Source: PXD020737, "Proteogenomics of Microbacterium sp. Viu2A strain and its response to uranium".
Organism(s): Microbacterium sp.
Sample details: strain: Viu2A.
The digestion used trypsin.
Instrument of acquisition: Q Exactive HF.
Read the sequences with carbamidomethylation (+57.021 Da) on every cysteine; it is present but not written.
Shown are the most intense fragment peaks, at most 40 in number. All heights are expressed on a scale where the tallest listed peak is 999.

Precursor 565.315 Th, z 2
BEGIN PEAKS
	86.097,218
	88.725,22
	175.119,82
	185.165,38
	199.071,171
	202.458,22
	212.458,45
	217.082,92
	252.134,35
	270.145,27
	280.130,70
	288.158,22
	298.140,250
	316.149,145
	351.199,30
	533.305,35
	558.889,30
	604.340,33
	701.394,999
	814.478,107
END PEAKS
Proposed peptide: ESVLPASVTAR
Est. probability: 99%
Runners-up: nothing close
Elemental formula: C48H84N14O17 | Monoisotopic mass: 1128.6139 Da | Share of listed intensity explained: 88% | Bond coverage: 6 of 10 | Residues the ladder does not order: E1-S2, S7-A10
Peak identities: 86.097 = imm(L/I), 175.119 = y1, 199.071 = b2-H2O, 217.082 = b2, 288.158 = a3, 298.140 = b3-H2O, 316.149 = b3, 351.199 = y7^2+, 533.305 = y5, 604.340 = y6, 701.394 = y7, 814.478 = y8